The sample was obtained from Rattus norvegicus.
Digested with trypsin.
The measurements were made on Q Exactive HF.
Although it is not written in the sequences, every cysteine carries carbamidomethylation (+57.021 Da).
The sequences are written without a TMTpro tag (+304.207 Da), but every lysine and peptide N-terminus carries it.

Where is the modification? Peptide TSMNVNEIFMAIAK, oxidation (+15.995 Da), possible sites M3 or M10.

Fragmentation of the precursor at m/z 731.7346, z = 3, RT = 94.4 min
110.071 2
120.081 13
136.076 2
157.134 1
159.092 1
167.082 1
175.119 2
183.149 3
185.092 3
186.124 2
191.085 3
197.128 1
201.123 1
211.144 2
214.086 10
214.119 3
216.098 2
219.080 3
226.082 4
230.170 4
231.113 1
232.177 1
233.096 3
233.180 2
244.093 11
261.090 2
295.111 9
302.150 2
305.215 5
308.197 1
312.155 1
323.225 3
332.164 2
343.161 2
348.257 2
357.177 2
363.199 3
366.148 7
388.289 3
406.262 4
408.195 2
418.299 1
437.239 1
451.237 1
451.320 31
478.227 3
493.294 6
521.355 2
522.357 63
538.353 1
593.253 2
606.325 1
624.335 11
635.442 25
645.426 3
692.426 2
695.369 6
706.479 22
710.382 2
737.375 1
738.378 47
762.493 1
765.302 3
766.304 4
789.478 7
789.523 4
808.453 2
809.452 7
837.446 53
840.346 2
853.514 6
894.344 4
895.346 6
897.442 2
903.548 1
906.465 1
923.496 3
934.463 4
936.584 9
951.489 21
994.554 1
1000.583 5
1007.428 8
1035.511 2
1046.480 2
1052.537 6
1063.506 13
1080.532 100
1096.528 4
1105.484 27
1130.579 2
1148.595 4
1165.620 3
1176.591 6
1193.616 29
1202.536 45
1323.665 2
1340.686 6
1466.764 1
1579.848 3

ion(s): b4 at 738.378, b5 at 837.446 and b7 at 1080.532 | fits: M10 | does not fit: M3. Site = M10; peptide = TSMNVNEIFM[Oxidation]AIAK.

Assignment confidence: 99%
Marked peaks:
| m/z | ion |
|---|---|
| 1080.53 | b7 |
| 522.36 | y2 |
| 837.45 | b5 |
| 738.38 | b4 |
| 451.32 | y1 |
| 1193.62 | b8 |
| 635.44 | y3 |
| 706.48 | y4 |
| 951.49 | b6 |
| 120.08 | imm F |
| 1063.51 | b7-NH3 |
| 244.09 | internal-NE |
| 624.34 | b3 |
| 295.11 | internal-FM[Oxidation] |
| 936.58 | y6-CH4SO |
| 809.45 | a5 |
| 366.15 | internal-FM[Oxidation]A |
| 1176.59 | b8-NH3 |
| 853.51 | y5 |
| 1052.54 | a7 |
| 1340.69 | b9 |
| 493.29 | b2 |
| 1000.58 | y6 |
| 305.22 | intact tag |
| 406.26 | b1 |
| 934.46 | b6-NH3 |
| 226.08 | internal-NE-H2O |
| 1165.62 | a8 |
| 214.12 | internal-NV |
| 191.09 | internal-SM-CO |
| 219.08 | internal-SM |
| 923.50 | a6 |
| 332.16 | internal-M[Oxidation]AI |
| 357.18 | internal-NEI |
| 1323.67 | b9-NH3 |
| 343.16 | internal-VNE |
| 216.10 | internal-NE-CO |
| 186.12 | internal-NV-CO |
| 408.20 | internal-IFM[Oxidation] |
| 710.38 | a4 |
| 606.33 | b3-H2O |